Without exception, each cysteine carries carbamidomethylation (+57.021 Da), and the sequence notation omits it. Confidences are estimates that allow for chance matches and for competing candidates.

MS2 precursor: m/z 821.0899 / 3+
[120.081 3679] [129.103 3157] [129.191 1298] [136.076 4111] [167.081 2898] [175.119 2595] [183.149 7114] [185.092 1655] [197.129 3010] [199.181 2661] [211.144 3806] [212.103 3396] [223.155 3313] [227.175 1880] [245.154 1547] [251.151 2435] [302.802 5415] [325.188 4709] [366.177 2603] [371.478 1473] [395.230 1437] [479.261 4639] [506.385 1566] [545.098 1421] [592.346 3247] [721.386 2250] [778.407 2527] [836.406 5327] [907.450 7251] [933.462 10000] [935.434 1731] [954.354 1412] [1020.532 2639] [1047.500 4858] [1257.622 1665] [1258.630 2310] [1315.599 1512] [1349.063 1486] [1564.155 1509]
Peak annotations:
- y1 +R, 175.119
- y7, 836.406
- y8 +P, 933.462
- y9 +N, 1047.500
- b2 +HI, 251.151
- b3 +D, 366.177
- b4 +L, 479.261
- b5 +L, 592.346
- b6 +E, 721.386
- b7 +G, 778.407
- b8 +E, 907.450
- b9 +L, 1020.532
- a2, 223.155
- internal PS-H2O, 167.081
- internal LP-CO, 183.149
- internal PS, 185.092
- internal LL-CO, 199.181
- internal LP, 211.144
- internal NP, 212.103
- internal LL, 227.175
- internal PIN, 325.188
- internal LPSP, 395.230
- F immonium, 120.081
Top hit: HIDLLEGELPSPINPPSGCIFR, probability 99%
Mods: only the fixed ones | Elemental formula: C110H173N29O33S | Precursor error: +0.3 ppm | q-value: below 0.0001 | Neutral mass: 2460.248 Da | Order not shown by the fragments: H1-I2, P10-I13, P16-F21

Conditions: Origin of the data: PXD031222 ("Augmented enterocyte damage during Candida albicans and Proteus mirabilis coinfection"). The study covers Candida albicans and Proteus mirabilis HI4320. Sample details: strain: HI4320; medium: KBM cell culture medium; treatment: none (unconditioned medium); time: 5 h. The digestion used trypsin. Data acquired on Q Exactive HF.